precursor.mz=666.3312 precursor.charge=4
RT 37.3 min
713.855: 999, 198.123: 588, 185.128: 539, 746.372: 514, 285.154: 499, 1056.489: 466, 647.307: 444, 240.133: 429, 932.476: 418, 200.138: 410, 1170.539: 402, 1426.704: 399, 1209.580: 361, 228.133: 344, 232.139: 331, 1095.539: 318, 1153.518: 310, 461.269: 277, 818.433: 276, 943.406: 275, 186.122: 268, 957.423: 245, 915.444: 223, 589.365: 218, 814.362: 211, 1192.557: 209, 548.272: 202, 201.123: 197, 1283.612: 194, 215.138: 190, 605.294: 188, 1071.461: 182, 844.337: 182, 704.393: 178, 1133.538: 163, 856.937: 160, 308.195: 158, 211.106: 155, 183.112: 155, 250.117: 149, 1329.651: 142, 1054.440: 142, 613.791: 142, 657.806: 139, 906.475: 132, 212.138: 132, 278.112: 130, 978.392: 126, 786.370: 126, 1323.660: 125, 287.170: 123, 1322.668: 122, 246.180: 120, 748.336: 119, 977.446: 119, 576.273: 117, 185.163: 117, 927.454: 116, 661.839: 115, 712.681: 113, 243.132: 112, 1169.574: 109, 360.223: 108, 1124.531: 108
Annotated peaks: {"y2": 246.180, "y3": 360.223, "y4": 461.269, "y5": 589.365, "y6": 704.393, "y7": 818.433, "y8": 932.476, "y9": 1095.539, "y9 2+": 548.272, "y10": 1209.580, "y10 2+": 605.294, "y11": 1322.668, "y11 2+": 661.839, "b2": 228.133, "b7": 814.362, "y8-NH3": 915.444, "y10-NH3": 1192.557, "b2-NH3": 211.106, "a2": 200.138}
Suggested sequence: LNLEDNDRD[Carbamidomethyl]VVINYNNDKTNVK
P(correct): 15%
Close rivals: LNLEDND[Carbamidomethyl]RDVVINYNNDKTNVK, probability 15%; LNLED[Carbamidomethyl]NDRDVVINYNNDKTNVK, probability 15%; LNLE[Carbamidomethyl]DNDRDVVINYNNDKTNVK, probability 15%
These differ only in where the modification sits.
Observed mass: 2661.296 Da

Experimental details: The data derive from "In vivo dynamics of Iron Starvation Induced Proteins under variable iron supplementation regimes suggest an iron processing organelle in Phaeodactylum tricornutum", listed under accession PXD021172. Sample origin: Phaeodactylum tricornutum. Sample conditions: material: cells. Enzyme used for proteolysis: trypsin. Instrument of acquisition: Q Exactive Plus.